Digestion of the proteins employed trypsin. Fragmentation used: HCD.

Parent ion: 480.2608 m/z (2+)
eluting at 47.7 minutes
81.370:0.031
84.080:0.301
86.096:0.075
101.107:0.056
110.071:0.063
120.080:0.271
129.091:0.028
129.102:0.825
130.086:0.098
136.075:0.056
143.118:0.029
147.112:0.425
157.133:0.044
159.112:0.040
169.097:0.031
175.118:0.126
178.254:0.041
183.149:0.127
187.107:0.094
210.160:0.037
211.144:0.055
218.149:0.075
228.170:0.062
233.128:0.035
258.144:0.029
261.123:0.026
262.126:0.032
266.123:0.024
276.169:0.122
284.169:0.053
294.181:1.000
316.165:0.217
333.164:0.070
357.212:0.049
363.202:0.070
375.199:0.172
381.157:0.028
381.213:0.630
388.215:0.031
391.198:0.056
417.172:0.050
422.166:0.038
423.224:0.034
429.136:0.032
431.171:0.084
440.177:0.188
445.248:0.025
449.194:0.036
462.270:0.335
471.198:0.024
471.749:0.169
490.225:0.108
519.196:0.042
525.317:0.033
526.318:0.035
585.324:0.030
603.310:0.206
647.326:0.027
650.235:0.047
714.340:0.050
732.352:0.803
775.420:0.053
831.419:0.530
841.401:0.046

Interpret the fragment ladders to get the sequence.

The uncharged mass of the precursor at m/z 480.2608 (2+) is 958.507 Da.

y series, C-terminal residue first, counted from water plus a proton (19.018):
y1 175.118: +156.100 = R
y3 375.199: +200.081 = a gap consistent with A + E, or C + P
y4 490.225: +115.026 = D
y5 603.310: +113.085 = L/I
y6 732.352: +129.042 = E
y7 831.419: +99.067 = V
Gap from the last y ion to MH+: 128.10 = K

b ladder from the N-terminus, baseline proton = 1.007:
b2 228.170: +227.163 = a gap consistent with K + V
b3 357.212: +129.042 = E
b5 585.324: +228.112 = a gap consistent with D + L/I, or E + V, or M + P
Difference between MH+ less water and the last b ion: 356.18 = unidentified residues

Reading, N- to C-terminus: KVELD[gap 200.081]R (unresolved stretches are given as masses). Each L may be isoleucine.

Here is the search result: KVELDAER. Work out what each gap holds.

AE accounts for the 200.081 gap (calc. 200.080).
Calculated mass 958.508 Da; observed 958.507 Da.

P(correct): 99%
Peak identities: 84.080 imm K-NH3, 86.096 imm L/I, 101.107 a1, 175.118 y1, 210.160 b2-H2O, 211.144 b2-NH3, 228.170 b2, 357.212 b3, 375.199 y3, 471.749 prec-NH3²⁺, 490.225 y4, 585.324 b5, 603.310 y5, 714.340 y6-H2O, 732.352 y6, 831.419 y7